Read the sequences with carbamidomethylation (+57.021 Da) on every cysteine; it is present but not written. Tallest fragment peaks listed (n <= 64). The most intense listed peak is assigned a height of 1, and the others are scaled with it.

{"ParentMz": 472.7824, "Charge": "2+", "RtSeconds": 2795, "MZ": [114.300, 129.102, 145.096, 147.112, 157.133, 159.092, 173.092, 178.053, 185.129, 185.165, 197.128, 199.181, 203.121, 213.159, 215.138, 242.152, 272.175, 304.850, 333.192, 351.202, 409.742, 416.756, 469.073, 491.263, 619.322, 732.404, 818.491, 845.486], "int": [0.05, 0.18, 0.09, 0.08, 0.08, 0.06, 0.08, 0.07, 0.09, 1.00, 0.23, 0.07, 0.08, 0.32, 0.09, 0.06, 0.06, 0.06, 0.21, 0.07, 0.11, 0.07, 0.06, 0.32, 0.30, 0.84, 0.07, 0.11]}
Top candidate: VLLQSAWK (confidence 99%)
Molecular formula: C45H73N11O11
Share of listed intensity explained: 71%
Bonds covered: 6 of 7
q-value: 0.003
Order taken from the database: S5-A6
Identified fragments:
ion	m/z
a_2+	185.165
y_6+	732.404
b_2+	213.159
y_4+	491.263
y_5+	619.322
y_2+	333.192
y_1-H2O+	129.102
y_7+	845.486
y_1+	147.112
imm(W)	159.092
internal LQ	242.152

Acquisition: Sample conditions: organism: Medusavirus; material: purified virus particles; extract: whole virion proteins, tryptic digest; genome: AP018495. Proteolytic enzyme: trypsin. Instrument of acquisition: Q Exactive Plus.